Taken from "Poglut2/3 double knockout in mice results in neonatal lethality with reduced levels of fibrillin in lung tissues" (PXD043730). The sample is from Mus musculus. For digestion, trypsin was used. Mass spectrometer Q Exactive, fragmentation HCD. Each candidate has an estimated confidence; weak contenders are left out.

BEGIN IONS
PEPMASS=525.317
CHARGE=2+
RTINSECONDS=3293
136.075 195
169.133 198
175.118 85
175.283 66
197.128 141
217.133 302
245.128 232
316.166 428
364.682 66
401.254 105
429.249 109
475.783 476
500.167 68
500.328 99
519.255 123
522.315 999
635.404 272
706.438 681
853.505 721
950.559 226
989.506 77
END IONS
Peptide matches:
#1 VPFALPLHR, confident
Elemental formula: C51H80N14O10
Monoisotopic mass: 1048.6182 Da
Bonds covered: 6 of 8
Protein's organism: Mus musculus
Order taken from the database: P6-H8
Annotated peaks: 522.315 y4, 853.505 y7, 706.438 y6, 475.783 y8++, 316.166 internal PFA, 217.133 internal PF-CO, 635.404 y5, 245.128 internal PF, 950.559 y8, 169.133 a2, 197.128 b2, 429.249 internal PFAL, 175.118 y1